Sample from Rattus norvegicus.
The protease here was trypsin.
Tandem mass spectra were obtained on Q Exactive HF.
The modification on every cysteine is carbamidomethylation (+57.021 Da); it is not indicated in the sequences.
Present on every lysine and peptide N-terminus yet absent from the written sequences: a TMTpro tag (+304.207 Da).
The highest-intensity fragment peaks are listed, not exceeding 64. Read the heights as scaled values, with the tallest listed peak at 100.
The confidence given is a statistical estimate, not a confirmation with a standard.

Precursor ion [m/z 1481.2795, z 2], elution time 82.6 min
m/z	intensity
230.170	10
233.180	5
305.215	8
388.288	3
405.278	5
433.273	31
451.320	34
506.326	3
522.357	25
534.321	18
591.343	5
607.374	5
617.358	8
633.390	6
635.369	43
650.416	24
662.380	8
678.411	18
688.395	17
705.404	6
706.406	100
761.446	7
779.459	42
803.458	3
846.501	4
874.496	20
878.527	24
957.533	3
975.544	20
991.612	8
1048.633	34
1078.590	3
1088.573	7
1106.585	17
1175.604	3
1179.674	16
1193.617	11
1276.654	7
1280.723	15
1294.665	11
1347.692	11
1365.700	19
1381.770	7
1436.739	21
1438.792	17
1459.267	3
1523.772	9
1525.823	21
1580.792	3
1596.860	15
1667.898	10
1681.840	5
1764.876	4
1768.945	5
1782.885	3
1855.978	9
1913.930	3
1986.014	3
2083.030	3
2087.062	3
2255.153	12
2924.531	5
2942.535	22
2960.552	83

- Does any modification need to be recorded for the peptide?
  No reportable modification.

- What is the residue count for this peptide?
  24 residues in total.

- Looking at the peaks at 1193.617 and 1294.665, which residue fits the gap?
  Gap: 101.048 | Match: threonine (T) | Residue mass: 101.048

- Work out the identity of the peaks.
  451.320 y1+ +K | 522.357 y2+ +A | 650.416 y3+ +Q | 779.459 y4+ +E | 878.527 y5+ +V | 991.612 y6+ +L | 1048.633 y7+ +G | 1179.674 y8+ +M | 1280.723 y9+ +T | 1381.770 y10+ +T | 1438.792 y11+ +G | 1525.823 y12+ +S | 1596.860 y13+ +A | 1667.898 y14+ +A | 1768.945 y15+ +T | 1855.978 y16+ +S | 433.273 b1+ +Q | 534.321 b2+ +T | 635.369 b3+ +T | 706.406 b4+ +A | 803.458 b5+ +P | 874.496 b6+ +A | 975.544 b7+ +T | 1106.585 b8+ +M | 1193.617 b9+ +S | 1294.665 b10+ +T | 1365.700 b11+ +A | 1436.739 b12+ +A | 1523.772 b13+ +S | 1580.792 b14+ +G | 1681.840 b15+ +T | 1782.885 b16+ +T | 1913.930 b17+ +M | 633.390 y3-NH3+ | 761.446 y4-H2O+ | 617.358 b3-H2O+ | 688.395 b4-H2O+ | 957.533 b7-H2O+ | 1088.573 b8-H2O+ | 1175.604 b9-H2O+ | 1276.654 b10-H2O+ | 1347.692 b11-H2O+ | 1764.876 b16-H2O+ | 405.278 a1+ | 506.326 a2+ | 607.374 a3+ | 678.411 a4+ | 846.501 a6+ | 1078.590 a8+ | 305.215 intact tag

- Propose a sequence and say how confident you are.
  QTTAPATMSTAASGTTMGLVEQAK 99%

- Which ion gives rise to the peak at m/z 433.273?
  At m/z 433.273 the ion is b1+, which denotes the first residue (Q), charge 1+.